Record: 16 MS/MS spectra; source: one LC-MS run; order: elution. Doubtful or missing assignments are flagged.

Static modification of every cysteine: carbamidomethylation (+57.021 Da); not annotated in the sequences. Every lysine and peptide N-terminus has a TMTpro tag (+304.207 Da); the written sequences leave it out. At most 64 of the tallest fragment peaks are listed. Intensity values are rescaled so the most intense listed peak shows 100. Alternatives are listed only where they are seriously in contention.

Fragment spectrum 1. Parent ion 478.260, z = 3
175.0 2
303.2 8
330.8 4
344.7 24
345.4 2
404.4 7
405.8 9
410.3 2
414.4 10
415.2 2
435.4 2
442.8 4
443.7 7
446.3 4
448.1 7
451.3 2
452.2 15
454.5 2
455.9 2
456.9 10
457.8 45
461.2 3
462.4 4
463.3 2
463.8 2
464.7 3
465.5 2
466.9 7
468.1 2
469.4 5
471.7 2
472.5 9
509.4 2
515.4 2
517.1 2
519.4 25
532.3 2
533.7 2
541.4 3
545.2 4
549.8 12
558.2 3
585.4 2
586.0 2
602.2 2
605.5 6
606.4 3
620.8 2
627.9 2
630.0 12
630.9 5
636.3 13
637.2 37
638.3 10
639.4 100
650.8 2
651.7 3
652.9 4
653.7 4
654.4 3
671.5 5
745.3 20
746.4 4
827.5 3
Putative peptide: no reliable match

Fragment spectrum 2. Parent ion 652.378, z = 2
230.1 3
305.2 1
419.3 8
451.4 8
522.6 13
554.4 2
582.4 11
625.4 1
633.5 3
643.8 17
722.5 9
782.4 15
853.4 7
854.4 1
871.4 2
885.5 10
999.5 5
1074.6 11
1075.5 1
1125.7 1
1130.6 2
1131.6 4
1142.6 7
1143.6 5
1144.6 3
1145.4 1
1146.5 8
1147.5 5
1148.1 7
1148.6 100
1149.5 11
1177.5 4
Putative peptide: GGYAAEK
Assignment confidence: very weak, 25%
Alternative assignments: GGYAEAK [very weak, 10%]
These differ by one swap of neighbours.
Explained peaks (first sequence):
| m/z | ion |
|---|---|
| 419.3 | b2 |
| 451.4 | y1 |
| 554.4 | a3 |
| 582.4 | b3 |
| 633.5 | y3-H2O |
| 722.5 | y4 |
| 853.4 | b6 |
| 854.4 | b6 iso1 |
| 885.5 | y5 |

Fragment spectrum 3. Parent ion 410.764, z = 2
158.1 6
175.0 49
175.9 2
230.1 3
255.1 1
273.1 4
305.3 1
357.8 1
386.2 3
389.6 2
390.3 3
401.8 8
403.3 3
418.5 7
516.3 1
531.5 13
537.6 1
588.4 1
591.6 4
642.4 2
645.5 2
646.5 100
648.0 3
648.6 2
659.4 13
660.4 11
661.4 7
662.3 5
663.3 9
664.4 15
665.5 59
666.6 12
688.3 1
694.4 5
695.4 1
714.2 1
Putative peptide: no confident match

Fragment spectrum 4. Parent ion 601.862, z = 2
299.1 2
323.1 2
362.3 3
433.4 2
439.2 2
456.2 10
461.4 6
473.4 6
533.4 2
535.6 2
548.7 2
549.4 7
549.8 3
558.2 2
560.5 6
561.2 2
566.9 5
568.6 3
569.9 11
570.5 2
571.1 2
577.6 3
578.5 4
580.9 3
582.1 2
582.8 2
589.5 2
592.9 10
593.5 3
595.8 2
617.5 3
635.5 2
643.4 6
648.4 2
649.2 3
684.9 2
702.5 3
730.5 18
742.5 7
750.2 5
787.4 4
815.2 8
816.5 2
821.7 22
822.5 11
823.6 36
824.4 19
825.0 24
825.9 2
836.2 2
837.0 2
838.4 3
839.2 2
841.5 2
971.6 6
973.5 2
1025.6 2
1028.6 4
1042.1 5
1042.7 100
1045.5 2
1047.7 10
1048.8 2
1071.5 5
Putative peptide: VPSAAGLQR
Assignment confidence: very weak, 25%
Explained peaks:
| m/z | ion |
|---|---|
| 456.2 | y4-NH3 |
| 560.5 | a3 |
| 570.5 | b3-H2O |
| 592.9 | parent-H2O²⁺ |
| 730.5 | b5 |
| 787.4 | b6 |
| 1028.6 | b8 |

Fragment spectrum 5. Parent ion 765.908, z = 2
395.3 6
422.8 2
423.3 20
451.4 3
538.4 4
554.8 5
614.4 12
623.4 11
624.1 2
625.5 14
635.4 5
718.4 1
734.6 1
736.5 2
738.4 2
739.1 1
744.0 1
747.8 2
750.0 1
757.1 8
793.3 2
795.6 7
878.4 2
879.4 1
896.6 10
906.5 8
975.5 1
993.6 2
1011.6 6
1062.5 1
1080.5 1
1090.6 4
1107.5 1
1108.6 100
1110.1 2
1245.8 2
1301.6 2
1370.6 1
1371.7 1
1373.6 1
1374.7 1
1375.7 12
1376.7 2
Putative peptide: no peptide assigned

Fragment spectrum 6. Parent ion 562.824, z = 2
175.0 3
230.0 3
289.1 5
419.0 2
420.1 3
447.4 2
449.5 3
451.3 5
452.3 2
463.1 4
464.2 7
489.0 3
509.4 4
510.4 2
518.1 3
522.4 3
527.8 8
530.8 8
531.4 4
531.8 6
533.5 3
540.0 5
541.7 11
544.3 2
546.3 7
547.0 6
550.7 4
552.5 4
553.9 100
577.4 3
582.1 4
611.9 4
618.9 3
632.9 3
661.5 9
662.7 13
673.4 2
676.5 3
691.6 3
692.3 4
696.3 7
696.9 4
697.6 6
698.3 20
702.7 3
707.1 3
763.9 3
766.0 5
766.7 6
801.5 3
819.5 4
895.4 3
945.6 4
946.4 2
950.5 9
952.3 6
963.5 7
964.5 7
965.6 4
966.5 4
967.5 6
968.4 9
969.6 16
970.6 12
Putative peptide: no confident match

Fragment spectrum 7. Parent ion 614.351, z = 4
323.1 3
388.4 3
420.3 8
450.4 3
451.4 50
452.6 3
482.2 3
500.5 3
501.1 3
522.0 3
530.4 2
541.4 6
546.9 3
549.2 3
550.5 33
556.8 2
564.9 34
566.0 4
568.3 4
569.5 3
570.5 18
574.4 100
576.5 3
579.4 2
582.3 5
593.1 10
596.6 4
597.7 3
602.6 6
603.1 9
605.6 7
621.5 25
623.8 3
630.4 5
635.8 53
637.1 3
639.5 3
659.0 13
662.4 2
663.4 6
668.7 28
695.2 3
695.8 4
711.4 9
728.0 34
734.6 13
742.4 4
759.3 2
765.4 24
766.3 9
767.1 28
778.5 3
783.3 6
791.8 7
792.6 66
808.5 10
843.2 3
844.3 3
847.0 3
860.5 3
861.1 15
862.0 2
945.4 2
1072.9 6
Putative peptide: none found

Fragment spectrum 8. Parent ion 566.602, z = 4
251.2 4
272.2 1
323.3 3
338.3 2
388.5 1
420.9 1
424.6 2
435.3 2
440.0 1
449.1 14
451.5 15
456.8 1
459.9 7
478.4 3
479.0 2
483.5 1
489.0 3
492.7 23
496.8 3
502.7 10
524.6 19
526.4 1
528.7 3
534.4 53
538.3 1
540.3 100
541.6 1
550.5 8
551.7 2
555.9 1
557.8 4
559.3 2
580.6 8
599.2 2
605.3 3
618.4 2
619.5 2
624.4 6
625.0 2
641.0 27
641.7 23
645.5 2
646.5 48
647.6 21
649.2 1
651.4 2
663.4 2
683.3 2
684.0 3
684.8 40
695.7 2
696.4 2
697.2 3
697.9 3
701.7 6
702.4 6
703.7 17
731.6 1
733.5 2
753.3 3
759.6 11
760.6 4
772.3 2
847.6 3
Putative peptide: no confident match

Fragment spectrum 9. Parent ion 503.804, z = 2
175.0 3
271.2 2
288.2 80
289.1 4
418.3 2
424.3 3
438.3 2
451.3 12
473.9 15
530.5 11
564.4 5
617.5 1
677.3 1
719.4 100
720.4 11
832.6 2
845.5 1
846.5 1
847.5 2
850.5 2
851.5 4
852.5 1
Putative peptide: unknown

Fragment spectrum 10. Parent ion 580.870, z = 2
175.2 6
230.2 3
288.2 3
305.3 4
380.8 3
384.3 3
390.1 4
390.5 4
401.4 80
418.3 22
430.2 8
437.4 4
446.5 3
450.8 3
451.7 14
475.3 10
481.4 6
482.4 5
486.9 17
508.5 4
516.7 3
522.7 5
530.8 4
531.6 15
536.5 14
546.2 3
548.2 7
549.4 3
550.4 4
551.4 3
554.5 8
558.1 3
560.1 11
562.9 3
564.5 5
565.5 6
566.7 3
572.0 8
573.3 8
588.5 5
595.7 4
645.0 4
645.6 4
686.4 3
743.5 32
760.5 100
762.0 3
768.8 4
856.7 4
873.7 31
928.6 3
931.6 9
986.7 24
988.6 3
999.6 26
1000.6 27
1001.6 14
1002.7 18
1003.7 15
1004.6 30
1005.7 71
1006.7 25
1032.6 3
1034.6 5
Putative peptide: IGIGDIIR
Assignment confidence: strong, 95%
Theoretical neutral mass: 1159.7249 Da
Protein: CST complex subunit STN1 (Stn1, Q8K2X3)
Location: 136-143
Order taken from the database: G4-D5
Explained peaks:
| m/z | ion |
|---|---|
| 175.2 | y1 |
| 288.2 | y2 |
| 384.3 | y3-NH3 |
| 401.4 | y3 |
| 418.3 | b1 |
| 475.3 | b2 |
| 572.0 | parent-H2O²⁺ |
| 573.3 | y5 |
| 588.5 | b3 |
| 686.4 | y6 |
| 743.5 | y7 |
| 760.5 | b5 |
| 873.7 | b6 |
| 986.7 | b7 |

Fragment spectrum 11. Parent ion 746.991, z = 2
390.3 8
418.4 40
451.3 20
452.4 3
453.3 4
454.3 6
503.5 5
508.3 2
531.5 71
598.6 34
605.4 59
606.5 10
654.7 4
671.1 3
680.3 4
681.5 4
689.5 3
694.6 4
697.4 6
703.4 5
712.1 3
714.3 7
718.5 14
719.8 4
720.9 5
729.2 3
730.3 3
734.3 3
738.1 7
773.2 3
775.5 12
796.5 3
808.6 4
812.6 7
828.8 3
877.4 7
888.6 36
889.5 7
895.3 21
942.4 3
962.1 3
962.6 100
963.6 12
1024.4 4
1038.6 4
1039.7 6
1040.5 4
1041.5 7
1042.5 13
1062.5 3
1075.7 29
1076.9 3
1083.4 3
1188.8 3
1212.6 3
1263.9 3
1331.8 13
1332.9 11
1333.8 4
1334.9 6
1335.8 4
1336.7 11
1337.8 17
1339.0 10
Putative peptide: IIPFLPGK
Assignment confidence: strong, 85%
Theoretical neutral mass: 1491.9674 Da
Order taken from the database: P3-F4
Explained peaks:
| m/z | ion |
|---|---|
| 390.3 | a1 |
| 418.4 | b1 |
| 451.3 | y1 |
| 452.4 | y1 iso1 |
| 503.5 | a2 |
| 508.3 | y2 |
| 531.5 | b2 |
| 605.4 | y3 |
| 606.5 | y3 iso1 |
| 718.5 | y4 |
| 738.1 | parent-H2O²⁺ |
| 775.5 | b4 |
| 888.6 | b5 |
| 889.5 | b5 iso1 |
| 962.6 | y6 |
| 963.6 | y6 iso1 |
| 1075.7 | y7 |
| 1076.9 | y7 iso1 |

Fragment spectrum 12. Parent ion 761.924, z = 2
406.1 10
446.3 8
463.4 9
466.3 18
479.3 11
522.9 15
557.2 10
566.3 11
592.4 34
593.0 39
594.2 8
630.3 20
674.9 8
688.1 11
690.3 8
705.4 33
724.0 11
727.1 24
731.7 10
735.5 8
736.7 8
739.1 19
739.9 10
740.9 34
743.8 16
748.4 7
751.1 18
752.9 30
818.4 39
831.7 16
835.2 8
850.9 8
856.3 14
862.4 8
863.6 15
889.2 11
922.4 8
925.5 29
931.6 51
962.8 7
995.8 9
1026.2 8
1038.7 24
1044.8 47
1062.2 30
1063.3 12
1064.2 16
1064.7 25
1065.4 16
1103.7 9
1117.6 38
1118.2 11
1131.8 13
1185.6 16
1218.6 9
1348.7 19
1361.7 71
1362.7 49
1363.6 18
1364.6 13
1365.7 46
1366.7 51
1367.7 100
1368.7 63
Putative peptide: TWLGYLFYR
Assignment confidence: very strong, 99%
Theoretical neutral mass: 1521.8305 Da
Protein: Probable thioesterase PNKD (Pnkd, Q69ZP3)
Location: 86-94
Order taken from the database: G4-Y5
Explained peaks:
| m/z | ion |
|---|---|
| 466.3 | y7²⁺ |
| 592.4 | b2 |
| 705.4 | b3 |
| 752.9 | parent-H2O²⁺ |
| 818.4 | y6 |
| 925.5 | b5 |
| 931.6 | y7 |
| 1038.7 | b6 |
| 1117.6 | y8 |
| 1185.6 | b7 |
| 1348.7 | b8 |

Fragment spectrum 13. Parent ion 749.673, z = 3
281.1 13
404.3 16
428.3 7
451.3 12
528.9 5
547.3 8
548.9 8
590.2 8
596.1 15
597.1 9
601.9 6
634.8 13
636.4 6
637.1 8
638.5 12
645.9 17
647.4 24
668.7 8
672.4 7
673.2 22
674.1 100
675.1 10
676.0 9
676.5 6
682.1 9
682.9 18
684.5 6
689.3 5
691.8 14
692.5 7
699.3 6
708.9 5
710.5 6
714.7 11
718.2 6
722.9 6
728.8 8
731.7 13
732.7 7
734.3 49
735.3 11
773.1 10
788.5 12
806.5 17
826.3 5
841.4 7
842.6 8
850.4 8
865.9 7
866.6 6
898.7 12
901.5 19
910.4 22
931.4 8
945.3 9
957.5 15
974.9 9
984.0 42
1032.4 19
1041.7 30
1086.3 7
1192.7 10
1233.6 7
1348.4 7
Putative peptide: VWGSPGGEDTGDLDEFDF
Assignment confidence: strong, 90%
Theoretical neutral mass: 2245.9976 Da
Protein: Protein OS-9 (Os9, Q8K2C7)
Location: 655-672
Order taken from the database: P5-T10, D12-L13, D14-E15
Explained peaks:
| m/z | ion |
|---|---|
| 281.1 | y2 |
| 404.3 | b1 |
| 428.3 | y3 |
| 590.2 | b2 |
| 645.9 | b10²⁺ |
| 647.4 | b3 |
| 672.4 | y5 |
| 674.1 | b11²⁺ |
| 722.9 | b12-H2O²⁺ |
| 734.3 | b4 |
| 735.3 | b4 iso1 |
| 788.5 | b13²⁺ |
| 901.5 | b15-H2O²⁺ |
| 910.4 | b15²⁺ |
| 957.5 | y8 |
| 974.9 | b16-H2O²⁺ |
| 984.0 | b16²⁺ |
| 1041.7 | b17²⁺ |

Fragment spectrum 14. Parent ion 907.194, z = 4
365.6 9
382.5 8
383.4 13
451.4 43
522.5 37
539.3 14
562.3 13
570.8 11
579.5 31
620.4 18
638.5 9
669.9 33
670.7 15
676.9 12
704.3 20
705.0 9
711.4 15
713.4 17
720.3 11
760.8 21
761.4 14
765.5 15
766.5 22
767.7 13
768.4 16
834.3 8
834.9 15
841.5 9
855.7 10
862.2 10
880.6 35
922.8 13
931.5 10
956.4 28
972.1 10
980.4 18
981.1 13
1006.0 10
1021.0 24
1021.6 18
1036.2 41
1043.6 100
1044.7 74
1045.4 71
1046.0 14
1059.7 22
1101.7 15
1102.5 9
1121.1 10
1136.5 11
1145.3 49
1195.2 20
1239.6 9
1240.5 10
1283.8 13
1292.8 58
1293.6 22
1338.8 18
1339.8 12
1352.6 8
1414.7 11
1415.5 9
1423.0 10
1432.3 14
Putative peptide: no peptide assigned

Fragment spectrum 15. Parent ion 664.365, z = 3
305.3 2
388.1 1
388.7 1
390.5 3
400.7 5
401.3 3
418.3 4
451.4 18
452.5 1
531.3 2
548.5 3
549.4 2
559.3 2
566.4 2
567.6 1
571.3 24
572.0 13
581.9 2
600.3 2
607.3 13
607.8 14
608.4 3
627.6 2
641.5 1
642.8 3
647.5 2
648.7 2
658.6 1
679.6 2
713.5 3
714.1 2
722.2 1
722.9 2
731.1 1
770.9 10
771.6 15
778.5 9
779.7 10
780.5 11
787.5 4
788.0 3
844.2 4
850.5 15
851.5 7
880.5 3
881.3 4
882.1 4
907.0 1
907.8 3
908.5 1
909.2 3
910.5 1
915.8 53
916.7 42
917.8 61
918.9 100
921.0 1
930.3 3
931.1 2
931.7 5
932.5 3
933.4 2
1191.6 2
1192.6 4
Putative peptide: unassigned

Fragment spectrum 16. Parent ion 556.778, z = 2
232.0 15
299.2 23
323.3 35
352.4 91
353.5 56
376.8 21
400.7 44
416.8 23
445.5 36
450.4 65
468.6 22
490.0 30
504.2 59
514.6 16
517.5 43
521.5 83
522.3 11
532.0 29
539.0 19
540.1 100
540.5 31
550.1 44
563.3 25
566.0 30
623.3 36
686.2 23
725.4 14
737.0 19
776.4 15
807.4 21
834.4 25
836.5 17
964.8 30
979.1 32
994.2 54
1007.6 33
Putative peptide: no confident match

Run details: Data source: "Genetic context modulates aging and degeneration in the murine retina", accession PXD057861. organism=Mus musculus. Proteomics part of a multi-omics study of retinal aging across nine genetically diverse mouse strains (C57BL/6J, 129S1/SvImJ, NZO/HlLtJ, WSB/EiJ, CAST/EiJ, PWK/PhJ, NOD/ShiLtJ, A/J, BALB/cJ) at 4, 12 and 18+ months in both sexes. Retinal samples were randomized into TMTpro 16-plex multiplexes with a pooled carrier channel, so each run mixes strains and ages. Half retinas extracted in methanol:acetonitrile:water, protein pellets resolubilized, reduced, alkylated, trypsin digested, C18 cleaned, TMTpro 16-plex labelled with pooled carrier; nanoLC 180 min on Orbitrap Eclipse with FAIMS, SPS MS3 real-time search, positive mode. Conditions of this sample: material: retina; mixed conditions: nine mouse strains at 4, 12 and 18 months, both sexes, plus pooled carrier channel. Digestion: trypsin. Peptides were fragmented with CID and the spectra were recorded on Orbitrap Eclipse. Fragment tolerance: 0.5 m/z.